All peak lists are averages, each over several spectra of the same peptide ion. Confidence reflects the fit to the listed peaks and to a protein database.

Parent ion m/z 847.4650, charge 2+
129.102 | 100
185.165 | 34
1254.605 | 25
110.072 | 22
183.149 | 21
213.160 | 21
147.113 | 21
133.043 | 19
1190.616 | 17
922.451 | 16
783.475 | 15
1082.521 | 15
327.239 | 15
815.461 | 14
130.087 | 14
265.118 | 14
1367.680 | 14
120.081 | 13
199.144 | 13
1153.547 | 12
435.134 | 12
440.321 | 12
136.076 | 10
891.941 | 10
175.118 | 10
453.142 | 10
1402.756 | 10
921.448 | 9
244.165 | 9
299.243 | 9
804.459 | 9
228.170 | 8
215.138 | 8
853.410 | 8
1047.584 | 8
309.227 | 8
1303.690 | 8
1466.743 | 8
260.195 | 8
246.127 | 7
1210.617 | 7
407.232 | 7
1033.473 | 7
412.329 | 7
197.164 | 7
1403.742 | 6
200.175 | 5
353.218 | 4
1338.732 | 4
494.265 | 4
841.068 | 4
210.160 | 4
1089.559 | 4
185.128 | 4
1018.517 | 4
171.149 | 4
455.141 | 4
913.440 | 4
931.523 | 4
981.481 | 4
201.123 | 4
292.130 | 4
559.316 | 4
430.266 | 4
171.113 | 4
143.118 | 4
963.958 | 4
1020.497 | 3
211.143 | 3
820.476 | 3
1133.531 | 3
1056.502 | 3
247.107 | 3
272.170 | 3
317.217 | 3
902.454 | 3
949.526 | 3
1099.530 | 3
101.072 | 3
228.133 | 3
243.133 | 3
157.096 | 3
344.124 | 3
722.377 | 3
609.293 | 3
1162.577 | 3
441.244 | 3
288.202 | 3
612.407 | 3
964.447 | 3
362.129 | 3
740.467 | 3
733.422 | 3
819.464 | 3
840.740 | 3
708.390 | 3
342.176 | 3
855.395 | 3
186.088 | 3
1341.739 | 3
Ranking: {"KVVITATQMLDSM(ox)IK": 0.99}
Mods: oxidation on M13 | Matched intensity: 46% | Cleavages seen: 13 of 14 | From protein: Pyruvate kinase I (pykF, P0AD61) | Position in protein: 272-286 | Protein's organism: Escherichia coli | Residues whose order the peaks leave open: K1-V2
Fragment assignments: 147.113 y1 | 260.195 y2 | 407.232 y3 | 494.265 y4 | 609.293 y5 | 722.377 y6 | 853.410 y7 | 981.481 y8 | 1082.521 y9 | 1153.547 y10 | 1254.605 y11 | 1367.680 y12 | 1466.743 y13 | 228.170 b2 | 327.239 b3 | 440.321 b4 | 612.407 b6 | 129.102 y1-H2O | 130.087 y1-NH3 | 430.266 y4-CH4SO | 964.447 y8-NH3 | 1018.517 y9-CH4SO | 1089.559 y10-CH4SO | 1190.616 y11-CH4SO | 1303.690 y12-CH4SO | 1402.756 y13-CH4SO | 210.160 b2-H2O | 211.143 b2-NH3 | 309.227 b3-H2O | 200.175 a2 | 299.243 a3 | 412.329 a4 | 815.461 parent-CH4SO++ | 101.072 immonium Q | 1403.742 y13-CH4SO M+1

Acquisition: Origin (species): Escherichia coli. Note that fragmentation was by HCD.